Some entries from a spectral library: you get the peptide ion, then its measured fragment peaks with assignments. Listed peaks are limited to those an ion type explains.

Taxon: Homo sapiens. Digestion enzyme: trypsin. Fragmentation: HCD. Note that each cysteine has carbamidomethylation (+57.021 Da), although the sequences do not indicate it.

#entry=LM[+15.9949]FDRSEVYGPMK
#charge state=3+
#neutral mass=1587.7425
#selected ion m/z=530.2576
          mz      rel_int   assignment
======================================
     102.056           31   immonium E
     104.053           64   immonium M
     120.081          347   immonium F
     127.088           64 internal-GP-CO
     129.103          426       y1-H2O
     130.087          481       y1-NH3
     136.076          365   immonium Y
     147.113          510           y1
     155.082          113  internal-GP
     197.129          154     b2-CH4SO
     201.106           75 internal-PM-CO
     201.124           99 internal-EV-CO
     229.101           52  internal-PM
     229.121           30  internal-EV
     261.128          168           b2
     278.155           73           y2
     318.145           59 internal-YGP
     375.208          200           y3
     414.215           32       y4-H2O
     432.230          337           y4
     508.924          212 parent-CH4SO³⁺
     509.259          230 parent-CH4SO³⁺ isotope
     533.773          174         y9²⁺
     591.287          102        y10²⁺
     595.293          239           y5
     664.821          999        y11²⁺
     694.367           59           y6
     706.341          474  y12-CH4SO²⁺
     738.338          387        y12²⁺
     831.401           51     b7-CH4SO
     895.404           51           b7
    1150.551           62    b10-CH4SO
Posterior probability: 99%

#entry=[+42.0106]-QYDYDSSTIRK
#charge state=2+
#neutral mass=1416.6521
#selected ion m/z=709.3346
          mz      rel_int   assignment
======================================
     136.075          470   immonium Y
     143.081          221           a1
     251.102           58 internal-YD-CO
     279.097           83  internal-YD
     303.216           54           y2
     306.145          324           a2
     316.129          108       b2-H2O
     317.112          181       b2-NH3
     334.140           58           b2
     394.127           59 internal-DYD
     403.722           55         y7²⁺
     416.297           63           y3
     432.141          146       b3-NH3
     449.168          165           b3
     485.254          109         y8²⁺
     517.348          110           y4
     542.765           52         y9²⁺
     604.380          175           y5
     624.304           81        y10²⁺
     627.281           76    b10-H2O²⁺
     691.416          431           y6
     700.326          288 parent-H2O²⁺
     700.822          330 parent-NH3²⁺
     806.435          664           y7
     969.500          525           y8
    1066.537           78       y9-H2O
    1084.526          999           y9
    1247.583          221          y10
Posterior probability: 99%

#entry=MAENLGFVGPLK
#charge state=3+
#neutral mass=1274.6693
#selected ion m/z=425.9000
          mz      rel_int   assignment
======================================
     102.056           20   immonium E
     104.054           92   immonium M
     120.081          999   immonium F
     127.087          171 internal-GP-CO
     129.103          180       y1-H2O
     130.087          120       y1-NH3
     147.113          237           y1
     155.082          277  internal-GP
     157.098           20  internal-VG
     173.093           29 internal-AE-CO
     175.091          129           a2
     183.150          107 internal-PL-CO
     200.139           25 internal-NL-CO
     201.088           60  internal-AE
     203.086          155           b2
     211.145           46  internal-PL
     226.083           46 internal-EN-H2O
     228.134           20  internal-NL
     244.094           95  internal-EN
     254.151           73 internal-VGP
     257.174           21         y5²⁺
     260.198           48           y2
     268.166           86 internal-GPL
     315.130           67 internal-AEN
     332.128           81           b3
     339.240           64       y3-H2O
     357.252          215           y3
     396.261           22       y4-H2O
     414.273          704           y4
     418.175           22           a4
     429.145           20       b4-NH3
     446.172          282           b4
     513.343          332           y5
     588.281           18           a6
     599.250           74       b6-NH3
     616.275           55           b6
     660.411          166           y6
     717.434           95           y7
Posterior probability: 99%

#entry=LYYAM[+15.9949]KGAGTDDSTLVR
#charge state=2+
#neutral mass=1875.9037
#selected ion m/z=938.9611
          mz      rel_int   assignment
======================================
     112.087           24 immonium R-NH3
     136.076          578   immonium Y
     158.093           27       y1-NH3
     175.119          324           y1
     207.112           30 internal-YA-CO
     219.079           94 internal-AM[+15.9949]
     235.109           28  internal-YA
     249.160          469           a2
     257.162           33       y2-NH3
     274.186           30           y2
     276.139          157 internal-M[+15.9949]K
     277.155          467           b2
     299.138           85 internal-YY-CO
     327.133           47  internal-YY
     382.142          112 internal-YAM[+15.9949]
     387.272           34           y3
     398.170          113 internal-YYA
     440.218          221           b3
     483.258           38           a4
     511.253           83           b4
     575.350          472           y5
     610.320          140        y12²⁺
     690.380          267           y6
     779.407           36     b7-CH4SO
     805.404           42           y7
     906.448           96           y8
     907.462          177     b9-CH4SO
     929.965           27 parent-H2O²⁺
     963.476          394           y9
    1034.511          274          y10
    1073.528           34      y11-H2O
    1074.513           33      y11-NH3
    1091.534          999          y11
    1219.633          298          y12
    1302.672          147    y13-CH4SO
Posterior probability: 99%